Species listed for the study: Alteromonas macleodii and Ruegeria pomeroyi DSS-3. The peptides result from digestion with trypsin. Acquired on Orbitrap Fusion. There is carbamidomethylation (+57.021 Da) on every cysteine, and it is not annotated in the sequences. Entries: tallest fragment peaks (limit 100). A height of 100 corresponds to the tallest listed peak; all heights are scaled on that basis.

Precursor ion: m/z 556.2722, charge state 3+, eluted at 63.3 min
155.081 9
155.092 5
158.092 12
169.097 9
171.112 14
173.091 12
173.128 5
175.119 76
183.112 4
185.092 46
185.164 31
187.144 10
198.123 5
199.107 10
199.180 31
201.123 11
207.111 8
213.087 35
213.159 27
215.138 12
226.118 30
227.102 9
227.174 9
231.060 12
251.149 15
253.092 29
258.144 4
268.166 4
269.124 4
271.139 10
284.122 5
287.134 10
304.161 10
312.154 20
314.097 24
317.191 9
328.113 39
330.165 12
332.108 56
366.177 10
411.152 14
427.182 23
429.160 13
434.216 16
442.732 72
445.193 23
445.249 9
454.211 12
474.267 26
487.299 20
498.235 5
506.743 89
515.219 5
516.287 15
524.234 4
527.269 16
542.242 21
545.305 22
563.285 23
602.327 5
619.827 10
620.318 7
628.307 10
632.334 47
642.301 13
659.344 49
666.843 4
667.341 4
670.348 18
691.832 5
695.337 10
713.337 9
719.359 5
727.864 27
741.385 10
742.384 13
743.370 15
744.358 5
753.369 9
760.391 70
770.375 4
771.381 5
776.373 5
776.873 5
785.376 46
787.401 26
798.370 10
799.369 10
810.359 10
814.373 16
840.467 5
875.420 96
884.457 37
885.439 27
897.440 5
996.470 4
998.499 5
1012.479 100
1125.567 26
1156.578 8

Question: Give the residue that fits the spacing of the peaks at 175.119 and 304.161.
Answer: The observed gap, 129.042, agrees with the residue mass of glutamate (E), 129.043.

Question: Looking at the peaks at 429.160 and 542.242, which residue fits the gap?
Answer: Gap of 113.082 observed, consistent with residue mass 113.084 for leucine or isoleucine (L/I).

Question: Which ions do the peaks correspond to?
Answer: 158.092 -> y1-NH3+, 171.112 -> internal GI, 175.119 -> y1+, 185.092 -> a2+, 187.144 -> internal TL-CO, 199.180 -> internal LI-CO, 213.087 -> b2+, 215.138 -> internal TL, 227.174 -> internal LI, 231.060 -> internal DD, 251.149 -> internal IH, 253.092 -> internal HD, 287.134 -> y2-NH3+, 304.161 -> y2+, 312.154 -> internal DTL-H2O, 314.097 -> internal DDT-H2O, 328.113 -> b3+, 330.165 -> internal DTL, 332.108 -> internal DDT, 366.177 -> internal IHD, 411.152 -> b4-H2O+, 429.160 -> b4+, 445.193 -> internal DDTL, 454.211 -> b8++, 474.267 -> y4+, 498.235 -> y9-NH3++, 506.743 -> y9++, 524.234 -> b5-H2O+, 542.242 -> b5+, 545.305 -> y5+, 563.285 -> y10++, 619.827 -> y11++, 632.334 -> y6+, 670.348 -> y12++, 727.864 -> y13++, 742.384 -> y7-H2O+, 743.370 -> y7-NH3+, 760.391 -> y7+, 776.373 -> y14-H2O++, 776.873 -> y14-H2O++ M+1, 785.376 -> y14++, 875.420 -> y8+, 1012.479 -> y9+, 1125.567 -> y10+

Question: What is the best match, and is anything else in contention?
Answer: PDDTLIHDQSAGIER
Reliability: 99%

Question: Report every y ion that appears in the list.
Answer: y1, y2, y4, y5, y6, y7, y8, y9, y10, y11, y12, y13 and y14.